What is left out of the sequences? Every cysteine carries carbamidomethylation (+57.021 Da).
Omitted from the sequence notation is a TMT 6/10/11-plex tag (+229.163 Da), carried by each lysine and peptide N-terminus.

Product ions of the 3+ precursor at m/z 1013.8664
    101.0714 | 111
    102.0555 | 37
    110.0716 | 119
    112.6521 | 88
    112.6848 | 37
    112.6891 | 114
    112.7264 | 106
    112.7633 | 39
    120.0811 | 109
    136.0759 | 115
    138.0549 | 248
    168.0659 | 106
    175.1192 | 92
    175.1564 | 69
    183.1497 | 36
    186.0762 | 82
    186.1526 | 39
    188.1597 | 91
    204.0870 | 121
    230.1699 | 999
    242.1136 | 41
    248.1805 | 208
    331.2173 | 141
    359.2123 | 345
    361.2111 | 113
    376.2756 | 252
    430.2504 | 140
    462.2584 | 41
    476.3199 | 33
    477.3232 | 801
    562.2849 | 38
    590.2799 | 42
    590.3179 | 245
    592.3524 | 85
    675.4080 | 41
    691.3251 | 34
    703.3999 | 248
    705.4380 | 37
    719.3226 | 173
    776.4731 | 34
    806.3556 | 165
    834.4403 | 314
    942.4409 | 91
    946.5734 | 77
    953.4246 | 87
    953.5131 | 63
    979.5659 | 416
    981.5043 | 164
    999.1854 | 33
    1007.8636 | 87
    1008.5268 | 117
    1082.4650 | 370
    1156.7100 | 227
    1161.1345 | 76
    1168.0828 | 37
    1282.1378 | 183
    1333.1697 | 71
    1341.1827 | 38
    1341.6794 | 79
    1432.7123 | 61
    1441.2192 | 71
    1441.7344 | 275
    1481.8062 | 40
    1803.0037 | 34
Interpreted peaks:
101.0714: Q immonium
102.0555: E immonium
120.0811: F immonium
136.0759: Y immonium
230.1699: whole tag
242.1136: int PGS
331.2173: a1
359.2123: b1
376.2756: y1
430.2504: b2
477.3232: y2
562.2849: a3
590.2799: b3
592.3524: y3
691.3251: a4
705.4380: y4
719.3226: b4
776.4731: y5
806.3556: b5
942.4409: b14 2+
946.5734: y7
953.4246: b6
979.5659: y16 2+
1007.8636: precursor-H2O 3+
1082.4650: b7
1156.7100: y9
1161.1345: y19 2+
1168.0828: b19 2+
1282.1378: b21 2+
1341.1827: y22 2+
1341.6794: y22 2+ iso1
Best match: EACESFEPGSIQYRPIGIALDTK
Match confidence: secure
Chemical formula: C129[13C]8H217N31[15N]2O42S | Calculated monoisotopic mass: 3038.5789 Da | Mass error: -0.5 ppm | Explained intensity: 61% | Bonds covered: 14 of 22 | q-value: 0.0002 | Protein match: Pyruvate kinase (PKM, A0A669EHI4) | Neutral mass: 3038.577 Da | Order not fixed by the main ion series: P8-R14, P15-I16, G17-I18

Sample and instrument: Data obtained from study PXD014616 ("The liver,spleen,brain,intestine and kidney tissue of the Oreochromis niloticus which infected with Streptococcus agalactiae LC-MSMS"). Biological source: Oreochromis niloticus niloticus. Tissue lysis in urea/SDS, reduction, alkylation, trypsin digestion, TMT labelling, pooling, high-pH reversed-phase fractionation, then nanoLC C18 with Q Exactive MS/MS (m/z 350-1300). Recorded for this sample: fraction: 10. The protease used was trypsin. Fragmentation was carried out by HCD, with Q Exactive as the instrument.